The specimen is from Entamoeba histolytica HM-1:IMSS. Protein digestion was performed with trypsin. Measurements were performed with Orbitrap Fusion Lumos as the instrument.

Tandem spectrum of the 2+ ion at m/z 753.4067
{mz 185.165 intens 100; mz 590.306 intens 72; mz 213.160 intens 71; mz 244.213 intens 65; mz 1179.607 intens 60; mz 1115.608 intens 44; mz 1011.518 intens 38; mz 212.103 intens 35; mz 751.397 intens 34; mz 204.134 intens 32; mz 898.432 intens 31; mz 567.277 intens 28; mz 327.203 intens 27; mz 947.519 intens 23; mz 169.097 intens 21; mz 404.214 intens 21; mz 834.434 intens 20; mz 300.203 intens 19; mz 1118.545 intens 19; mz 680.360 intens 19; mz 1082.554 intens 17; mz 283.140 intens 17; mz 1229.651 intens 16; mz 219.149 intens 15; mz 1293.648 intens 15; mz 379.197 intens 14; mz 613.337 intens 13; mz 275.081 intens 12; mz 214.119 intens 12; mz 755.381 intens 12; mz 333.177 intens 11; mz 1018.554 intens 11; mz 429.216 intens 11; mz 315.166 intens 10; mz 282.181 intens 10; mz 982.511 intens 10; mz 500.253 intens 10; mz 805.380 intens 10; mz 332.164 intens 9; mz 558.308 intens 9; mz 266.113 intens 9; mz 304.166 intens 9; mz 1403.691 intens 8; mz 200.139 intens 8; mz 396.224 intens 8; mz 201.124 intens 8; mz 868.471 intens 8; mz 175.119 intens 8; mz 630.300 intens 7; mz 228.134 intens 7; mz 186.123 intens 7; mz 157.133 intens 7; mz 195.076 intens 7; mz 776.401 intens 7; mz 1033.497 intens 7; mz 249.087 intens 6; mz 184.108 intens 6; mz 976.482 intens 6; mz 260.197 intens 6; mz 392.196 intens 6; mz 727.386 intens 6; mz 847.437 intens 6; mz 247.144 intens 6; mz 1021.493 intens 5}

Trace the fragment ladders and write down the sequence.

With m/z 753.4067 and charge 2+, the precursor has a neutral mass of 1504.799 Da.

y series from the C-terminal end, starting value H2O + H+ (19.018):
y2 204.134: +185.116 = a mass that would fit G + K
y3 333.177: +129.043 = E
y4 404.214: +71.037 = A
y5 567.277: +163.063 = Y
y6 680.360: +113.083 = L/I
y7 751.397: +71.037 = A
y8 898.432: +147.035 = M(+15.99)
y9 1011.518: +113.086 = L/I
y10 1082.554: +71.036 = A
y11 1179.607: +97.053 = P
y12 1293.648: +114.041 = N
Final y -> MH+: 212.16 = a mass that would fit L/I + V

b series (read from the N-terminus; start 1.007, a proton):
b2 213.160: +212.153 = a mass that would fit L/I + V
b3 327.203: +114.043 = N

That gives [212.153 Da]NPALM[Oxidation]ALYAE[185.116 Da]; these steps do not settle the rest. I and L are not distinguished.

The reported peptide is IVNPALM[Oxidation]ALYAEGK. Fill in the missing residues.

212.153 = IV (calculated 212.152)
185.116 = GK (calculated 185.116)
Peptide mass: 1504.796 Da (calculated).

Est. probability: 99%
Fragment matches: a2 (185.165), y11²⁺ (590.306), b2 (213.160), y11 (1179.607), y11-CH4SO (1115.608), y9 (1011.518), internal NP (212.103), y7 (751.397), y2 (204.134), y8 (898.432), y5 (567.277), b3 (327.203), y9-CH4SO (947.519), internal PA (169.097), y4 (404.214), y8-CH4SO (834.434), y6 (680.360), y10 (1082.554), internal NPA (283.140), y12-CH4SO (1229.651), y12 (1293.648), internal PALM[Oxidation]AL (613.337), internal VN (214.119), y3 (333.177), y10-CH4SO (1018.554), internal PALM[Oxidation] (429.216), y3-H2O (315.166), internal PAL (282.181), internal PALM[Oxidation]A (500.253), internal ALM[Oxidation] (332.164), y11-CH4SO²⁺ (558.308), internal NPAL (396.224), y2-H2O (186.123), internal NP-CO (184.108)